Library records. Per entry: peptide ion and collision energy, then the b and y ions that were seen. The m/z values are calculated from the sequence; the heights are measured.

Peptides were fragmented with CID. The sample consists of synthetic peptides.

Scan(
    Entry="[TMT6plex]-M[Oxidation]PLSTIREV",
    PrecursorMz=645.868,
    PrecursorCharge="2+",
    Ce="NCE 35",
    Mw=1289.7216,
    m_z=[377.206,522.807,587.342,914.531],
    intensity=[33,67,100,100],
    assignment=["b(1)","b(7)²⁺","b(3)","y(8)"]
)

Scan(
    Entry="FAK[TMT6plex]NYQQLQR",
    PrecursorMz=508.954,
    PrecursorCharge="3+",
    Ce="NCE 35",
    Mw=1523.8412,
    m_z=[175.119,219.113,272.664,288.689,303.178,336.693,345.710,416.262,418.225,427.242,475.246,491.271,544.320,555.301,576.371,611.843,653.875,672.379,675.872,689.394,690.414,835.442,853.477,949.485],
    intensity=[19,9,3,9,17,9,12,31,45,41,17,52,71,10,33,9,80,100,20,15,13,16,5,4],
    assignment=["y(1)","b(2)","y(4)²⁺","b(3)²⁺","y(2)","y(5)²⁺","b(4)²⁺","y(3)","y(6)²⁺","b(5)²⁺","y(7)²⁺","b(6)²⁺","y(4)","b(7)²⁺","b(3)","b(8)²⁺","y(8)²⁺","y(5)","b(9)²⁺","y(9)²⁺","b(4)","y(6)","b(5)","y(7)"]
)

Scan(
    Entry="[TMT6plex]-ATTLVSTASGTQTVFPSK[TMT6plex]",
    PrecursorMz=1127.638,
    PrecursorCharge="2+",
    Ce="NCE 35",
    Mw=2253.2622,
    m_z=[376.276,402.255,463.308,503.303,560.361,597.340,616.387,707.429,715.455,802.487,806.497,876.491,903.535,907.545,974.572,977.538,1035.604,1061.604,1118.625,1136.651,1193.673,1219.673,1280.705,1347.732,1351.742,1448.779,1452.790,1539.822,1547.848,1638.890,1694.916,1751.974,1853.022,1879.001,1954.069],
    intensity=[18,6,5,14,100,4,37,83,57,26,14,1,14,24,26,4,12,32,11,6,17,20,38,18,23,15,14,35,26,11,51,3,3,6,2],
    assignment=["y(1)","b(2)","y(2)","b(3)","y(3)","y(9)²⁺","b(4)","y(4)","b(5)","b(6)","y(5)","y(15)²⁺","b(7)","y(6)","b(8)","y(17)²⁺","y(7)","b(9)","b(10)","y(8)","y(9)","b(11)","y(10)","b(12)","y(11)","b(13)","y(12)","y(13)","b(14)","y(14)","b(15)","y(15)","y(16)","b(17)","y(17)"]
)

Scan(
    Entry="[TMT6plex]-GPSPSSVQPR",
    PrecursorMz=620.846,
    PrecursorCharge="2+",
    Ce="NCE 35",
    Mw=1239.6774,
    m_z=[272.172,287.192,384.244,385.711,400.230,471.276,477.754,499.299,568.329,586.331,655.361,673.363,742.393,770.416,841.462,857.448,954.500,969.520,1066.573],
    intensity=[17,29,2,2,4,36,2,9,5,8,14,7,33,47,42,8,67,100,9],
    assignment=["y(2)","b(1)","b(2)","y(7)²⁺","y(3)","b(3)","y(9)²⁺","y(4)","b(4)","y(5)","b(5)","y(6)","b(6)","y(7)","b(7)","y(8)","y(9)","b(8)","b(9)"]
)

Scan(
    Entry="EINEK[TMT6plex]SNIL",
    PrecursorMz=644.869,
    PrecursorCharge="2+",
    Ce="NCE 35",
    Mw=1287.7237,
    m_z=[245.186,402.263,465.758,466.784,522.780,579.322,803.519,930.509,932.561,1044.552,1046.604,1157.636],
    intensity=[3,2,4,20,89,100,2,3,3,18,2,2],
    assignment=["y(2)","y(5)²⁺","b(6)²⁺","y(6)²⁺","b(7)²⁺","b(8)²⁺","y(5)","b(6)","y(6)","b(7)","y(7)","b(8)"]
)

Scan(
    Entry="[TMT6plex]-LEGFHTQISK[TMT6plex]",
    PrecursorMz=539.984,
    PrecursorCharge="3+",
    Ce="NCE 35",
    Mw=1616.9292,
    m_z=[232.158,343.254,376.276,403.253,407.226,457.750,463.308,472.297,521.780,573.827,576.392,578.322,621.838,638.348,676.387,704.450,805.498,813.446,914.493],
    intensity=[1,7,16,9,37,40,100,18,50,8,61,62,10,2,26,30,16,22,2],
    assignment=["y(2)²⁺","b(1)","y(1)","y(5)²⁺","b(5)²⁺","b(6)²⁺","y(2)","b(2)","b(7)²⁺","y(8)²⁺","y(3)","b(8)²⁺","b(9)²⁺","y(9)²⁺","b(4)","y(4)","y(5)","b(5)","b(6)"]
)

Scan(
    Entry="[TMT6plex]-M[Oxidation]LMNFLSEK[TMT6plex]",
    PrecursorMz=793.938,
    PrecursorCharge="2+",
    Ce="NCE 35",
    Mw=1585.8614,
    m_z=[376.276,377.206,426.755,490.290,505.318,592.350,605.839,621.330,705.434,735.373,852.503,882.442,966.546,995.526,1082.558,1097.586,1210.670,1211.600],
    intensity=[99,47,23,26,33,100,2,31,77,30,65,42,99,48,16,80,77,79],
    assignment=["y(1)","b(1)","y(5)²⁺","b(2)","y(2)","y(3)","y(8)²⁺","b(3)","y(4)","b(4)","y(5)","b(5)","y(6)","b(6)","b(7)","y(7)","y(8)","b(8)"]
)

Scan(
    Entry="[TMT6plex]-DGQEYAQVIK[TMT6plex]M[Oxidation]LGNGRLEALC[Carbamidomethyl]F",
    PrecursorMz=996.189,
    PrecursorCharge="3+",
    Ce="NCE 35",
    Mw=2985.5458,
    m_z=[345.197,659.320,795.948,926.008,965.487,1021.479,1120.547,1136.552,1164.624,1233.631,1249.636,1321.685,1331.225],
    intensity=[17,33,100,100,17,17,17,33,17,17,17,50,33],
    assignment=["b(1)","b(4)","b(10)²⁺","b(12)²⁺","y(8)","b(7)","b(8)","y(10)","y(18)²⁺","b(9)","y(11)","y(21)²⁺","b(20)²⁺"]
)

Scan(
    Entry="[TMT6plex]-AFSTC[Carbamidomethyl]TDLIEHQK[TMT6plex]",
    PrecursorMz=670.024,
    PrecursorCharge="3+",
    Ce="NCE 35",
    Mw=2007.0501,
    m_z=[301.207,321.200,376.276,385.722,442.264,448.276,498.806,504.334,535.308,556.319,606.843,636.355,641.393,737.382,752.869,770.436,780.898,796.386,816.898,854.432,883.520,897.434,996.604,1012.461,1111.631,1125.545,1238.629,1367.671],
    intensity=[6,43,90,8,16,10,62,100,10,6,8,18,91,8,28,66,8,11,47,9,18,5,4,89,3,35,22,24],
    assignment=["b(1)","y(3)²⁺","y(1)","y(4)²⁺","y(5)²⁺","b(2)","y(6)²⁺","y(2)","b(3)","y(7)²⁺","y(8)²⁺","b(4)","y(3)","y(10)²⁺","b(11)²⁺","y(4)","y(11)²⁺","b(5)","b(12)²⁺","y(12)²⁺","y(5)","b(6)","y(6)","b(7)","y(7)","b(8)","b(9)","b(10)"]
)